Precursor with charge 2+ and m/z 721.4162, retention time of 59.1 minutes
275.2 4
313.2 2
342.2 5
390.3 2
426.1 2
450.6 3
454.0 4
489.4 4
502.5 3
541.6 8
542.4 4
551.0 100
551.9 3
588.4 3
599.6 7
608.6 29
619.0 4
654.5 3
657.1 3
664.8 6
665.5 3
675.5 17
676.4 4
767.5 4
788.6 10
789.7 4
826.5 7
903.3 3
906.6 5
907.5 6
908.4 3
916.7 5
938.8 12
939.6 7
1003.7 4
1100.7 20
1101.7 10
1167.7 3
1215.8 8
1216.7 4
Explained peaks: y2 (275.2) | y3 (390.3) | y4 (489.4) | y5 (588.4) | y6 (675.5) | y7 (788.6) | y8 (916.7) | y9 (1003.7) | y9²⁺ (502.5) | y10 (1100.7) | y10²⁺ (551.0) | y11 (1215.8) | y11²⁺ (608.6) | b3 (342.2) | b6 (654.5) | b7 (767.5) | b11 (1167.7) | a8 (826.5) | y6 isotope (676.4) | y7 isotope (789.7) | y10 isotope (1101.7) | y11 isotope (1216.7)
Top hit: LLDPSQISVVDKK (0.99)
PTMs: none | Formula: C64H112N16O21 | Monoisotopic mass: 1440.8188 Da | Bonds covered: 10 of 12 | Observed mass: 1440.818 Da

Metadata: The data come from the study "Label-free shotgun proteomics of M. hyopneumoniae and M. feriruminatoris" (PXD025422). Organisms in this study: Mesomycoplasma hyopneumoniae 232 and Mycoplasma feriruminatoris. Experimental condition: strain: 232; material: cells; medium: Hayflick medium without glucose with 0.5% sodium pyruvate; time: 48 h growth. Protease for the digest: trypsin. Instrument = LTQ Orbitrap Velos; fragmentation = CID. Expect fragment mass errors of up to 0.5 m/z.